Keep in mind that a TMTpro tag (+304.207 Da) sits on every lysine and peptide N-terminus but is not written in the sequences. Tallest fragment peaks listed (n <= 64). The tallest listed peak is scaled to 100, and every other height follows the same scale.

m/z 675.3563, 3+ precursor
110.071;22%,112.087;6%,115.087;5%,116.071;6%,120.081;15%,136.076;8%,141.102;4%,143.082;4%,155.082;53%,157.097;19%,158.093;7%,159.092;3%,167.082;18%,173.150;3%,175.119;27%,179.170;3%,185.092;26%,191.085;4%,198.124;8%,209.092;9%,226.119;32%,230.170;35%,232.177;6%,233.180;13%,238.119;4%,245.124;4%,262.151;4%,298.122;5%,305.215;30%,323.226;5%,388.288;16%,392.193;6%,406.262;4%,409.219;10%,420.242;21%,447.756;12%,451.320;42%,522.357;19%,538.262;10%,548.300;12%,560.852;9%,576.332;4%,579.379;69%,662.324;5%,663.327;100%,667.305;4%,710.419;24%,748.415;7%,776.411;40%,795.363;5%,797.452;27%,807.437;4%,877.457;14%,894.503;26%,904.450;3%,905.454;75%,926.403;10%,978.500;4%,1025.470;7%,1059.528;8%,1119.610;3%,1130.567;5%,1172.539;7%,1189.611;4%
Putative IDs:
- DQDLEPGAPSMGAK, probability 0.99
Modifications: only the fixed ones
Chemical formula: C74[13C]14H144N18[15N]4O29S
Matched intensity: 68%
Cleavages seen: 12 of 13
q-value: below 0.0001
Source protein: Bifunctional glutamate/proline--tRNA ligase (EPRS1, P07814)
Protein positions: 1464-1477
Taxon: Homo sapiens
Observed mass: 2023.047 Da
Order not fixed by the main ion series: P6-G7
Peak annotations: 155.082 [internal PG], 157.097 [internal PS-CO], 167.082 [internal PS-H2O], 185.092 [internal PS], 226.119 [internal PGA], 305.215 [cleaved tag], 420.242 [b1], 447.756 [y6 2+], 451.320 [y1], 522.357 [y2], 548.300 [b2], 579.379 [y3], 663.327 [b3], 710.419 [y4], 748.415 [a4], 776.411 [b4], 797.452 [y5], 877.457 [a5], 894.503 [y6], 905.454 [b5], 1059.528 [b7], 1119.610 [y9], 1130.567 [b8]

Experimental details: Sample origin: Homo sapiens. Experimental condition: strain: LNCaP; material: nuclear lysate. Digestion enzyme: trypsin. The instrument in this experiment was Orbitrap Exploris 480; ions were fragmented by HCD.